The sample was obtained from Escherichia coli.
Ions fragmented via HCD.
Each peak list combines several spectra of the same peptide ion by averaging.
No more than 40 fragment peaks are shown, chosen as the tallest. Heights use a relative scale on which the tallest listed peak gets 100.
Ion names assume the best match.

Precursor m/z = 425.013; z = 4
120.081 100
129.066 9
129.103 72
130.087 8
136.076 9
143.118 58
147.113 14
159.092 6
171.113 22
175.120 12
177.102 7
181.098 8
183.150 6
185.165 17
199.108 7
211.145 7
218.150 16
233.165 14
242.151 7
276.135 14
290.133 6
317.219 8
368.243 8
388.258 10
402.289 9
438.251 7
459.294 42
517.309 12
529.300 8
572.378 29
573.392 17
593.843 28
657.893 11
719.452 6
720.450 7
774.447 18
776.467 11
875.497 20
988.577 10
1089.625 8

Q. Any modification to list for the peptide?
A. No.

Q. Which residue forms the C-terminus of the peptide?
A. Arginine, R.

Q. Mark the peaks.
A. 175.120 is y1 +R, 402.289 is y3 +KV, 517.309 is y4 +D, 774.447 is y7 +GSL, 875.497 is y8 +T, 438.251 is y8++, 988.577 is y9 +L, 1089.625 is y10 +T, 593.843 is y11++ +P, 657.893 is y12++ +K, 171.113 is b2 +AV, 143.118 is a2

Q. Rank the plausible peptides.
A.
* AVVIKPTLTGSLDKVR	99%